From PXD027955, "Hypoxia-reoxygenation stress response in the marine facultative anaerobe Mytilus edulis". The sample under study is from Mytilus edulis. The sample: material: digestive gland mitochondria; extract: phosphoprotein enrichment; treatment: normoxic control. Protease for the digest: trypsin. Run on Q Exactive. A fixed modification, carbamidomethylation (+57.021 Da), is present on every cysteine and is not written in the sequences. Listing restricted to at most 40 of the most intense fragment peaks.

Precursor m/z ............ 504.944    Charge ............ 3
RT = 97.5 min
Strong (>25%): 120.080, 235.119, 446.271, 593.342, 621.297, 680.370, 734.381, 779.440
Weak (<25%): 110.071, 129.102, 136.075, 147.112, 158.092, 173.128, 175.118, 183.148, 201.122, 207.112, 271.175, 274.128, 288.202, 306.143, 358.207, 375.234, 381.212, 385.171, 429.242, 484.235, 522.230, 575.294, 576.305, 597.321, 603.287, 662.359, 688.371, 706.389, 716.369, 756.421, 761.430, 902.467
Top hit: HPTADVLVSFASLR - 0.99
PTMs: none
Calculated mass: 1511.8096 Da
Intensity explained: 88%
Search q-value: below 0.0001
Source protein: ATP citrate synthase (MEDL_46335, A0A8S3TIU1)
Order not fixed by the main ion series: H1-P2, T3-D5
What each peak is: 680.370 -> y6+; 621.297 -> b6+; 446.271 -> y4+; 235.119 -> b2+; 120.080 -> immonium F; 734.381 -> b7+; 593.342 -> y5+; 779.440 -> y7+; 175.118 -> y1+; 522.230 -> b5+; 385.171 -> internal-PTAD; 603.287 -> b6-H2O+; 110.071 -> immonium H; 375.234 -> y3+; 716.369 -> b7-H2O+; 201.122 -> internal-SL; 706.389 -> a7+; 158.092 -> y1-NH3+; 484.235 -> internal-PTADV; 597.321 -> internal-PTADVL; 288.202 -> y2+; 358.207 -> y3-NH3+; 271.175 -> y2-NH3+; 662.359 -> y6-H2O+; 173.128 -> internal-SL-CO; 761.430 -> y7-H2O+; 902.467 -> b9-H2O+; 429.242 -> y4-NH3+; 306.143 -> internal-SFA